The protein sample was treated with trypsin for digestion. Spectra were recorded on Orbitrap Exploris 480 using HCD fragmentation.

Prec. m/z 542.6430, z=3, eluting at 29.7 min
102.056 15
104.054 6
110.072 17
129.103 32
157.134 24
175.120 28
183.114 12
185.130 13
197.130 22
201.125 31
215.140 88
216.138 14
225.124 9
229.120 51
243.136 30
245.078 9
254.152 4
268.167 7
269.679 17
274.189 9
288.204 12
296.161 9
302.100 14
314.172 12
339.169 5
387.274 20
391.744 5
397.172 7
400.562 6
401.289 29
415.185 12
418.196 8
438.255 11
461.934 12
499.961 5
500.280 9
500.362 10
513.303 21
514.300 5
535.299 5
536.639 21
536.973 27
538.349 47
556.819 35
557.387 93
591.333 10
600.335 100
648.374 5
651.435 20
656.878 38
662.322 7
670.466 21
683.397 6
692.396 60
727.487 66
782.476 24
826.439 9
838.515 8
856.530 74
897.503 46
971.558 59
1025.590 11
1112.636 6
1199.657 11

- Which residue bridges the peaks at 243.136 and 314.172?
  The gap amounts to 71.036; the matching residue is alanine (A) at residue mass 71.037.

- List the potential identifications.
  ELALSSKDMLHLLR (0.99)

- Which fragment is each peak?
  - a1, 102.056
- imm. M, 104.054
- imm. H, 110.072
- int. LA-CO, 157.134
- y1, 175.120
- int. LS-H2O, 183.114
- int. LA, 185.130
- int. LS, 201.125
- a2, 215.140
- b2-H2O, 225.124
- b2, 243.136
- y4++, 269.679
- y2, 288.204
- b3-H2O, 296.161
- b3, 314.172
- y6++, 391.744
- y3, 401.289
- int. SSKD, 418.196
- y11+++, 438.255
- y12+++, 461.934
- y8++, 513.303
- prec-H2O+++, 536.639
- prec-NH3+++, 536.973
- y4, 538.349
- y9++, 556.819
- y10-H2O++, 591.333
- y10++, 600.335
- y5, 651.435
- y11++, 656.878
- y12-H2O++, 683.397
- y12++, 692.396
- y6, 782.476
- b8-H2O, 826.439
- y7, 897.503
- y8, 1025.590
- y9, 1112.636
- y10, 1199.657
Probable second peptide in the scan: LDEGLGLIVR, 2+, precursor 542.82. Ions: b2 229.120, y2 274.189, y3 387.274, b4 415.185, y4 500.362, y6 670.466, y7 727.487, y8 856.530, y9 971.558